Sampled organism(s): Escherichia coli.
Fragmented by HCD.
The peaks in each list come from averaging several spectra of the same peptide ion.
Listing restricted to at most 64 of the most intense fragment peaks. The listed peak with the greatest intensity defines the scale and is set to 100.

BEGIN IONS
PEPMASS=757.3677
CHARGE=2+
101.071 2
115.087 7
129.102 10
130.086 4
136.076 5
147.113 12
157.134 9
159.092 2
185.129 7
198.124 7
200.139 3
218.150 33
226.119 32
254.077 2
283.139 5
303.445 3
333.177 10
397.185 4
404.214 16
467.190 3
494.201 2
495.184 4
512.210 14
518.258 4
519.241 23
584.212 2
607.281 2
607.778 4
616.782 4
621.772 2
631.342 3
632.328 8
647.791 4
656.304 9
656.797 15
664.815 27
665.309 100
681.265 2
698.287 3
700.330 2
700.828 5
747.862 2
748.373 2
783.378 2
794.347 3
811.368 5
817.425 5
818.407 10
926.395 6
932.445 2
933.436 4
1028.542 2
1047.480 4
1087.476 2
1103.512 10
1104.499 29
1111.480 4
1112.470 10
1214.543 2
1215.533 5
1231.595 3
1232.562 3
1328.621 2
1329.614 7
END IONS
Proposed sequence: LAPQGNDWLN(deam)ADAK
Chance of being right: 0.95
Modified residues: deamidation on N10
Monoisotopic mass: 1512.7209 Da
Intensity explained: 76%
Residues whose order the peaks leave open: none
Ion assignments: 665.309 = y12²⁺, 218.150 = y2, 226.119 = internal-PQ, 1104.499 = y10, 519.241 = y5, 404.214 = y4, 656.797 = y12-NH3²⁺, 512.210 = internal-PQGND, 147.113 = y1, 818.407 = y7, 129.102 = y1-H2O, 333.177 = y3, 157.134 = a2, 656.304 = y12-H2O²⁺, 632.328 = y6, 198.124 = internal-PQ-CO, 1329.614 = y12, 185.129 = b2, 700.828 = y13²⁺, 1215.533 = y11-NH3, 283.139 = internal-PQG, 933.436 = y8, 607.778 = y11-H2O²⁺, 397.185 = internal-PQGN, 130.086 = y1-NH3, 1047.480 = y9, 616.782 = y11²⁺, 698.287 = internal-PQGNDW, 1232.562 = y11, 200.139 = y2-H2O, 101.071 = immonium Q, 1214.543 = y11-H2O, 748.373 = precursor-H2O²⁺, 159.092 = immonium W, 1087.476 = y10-NH3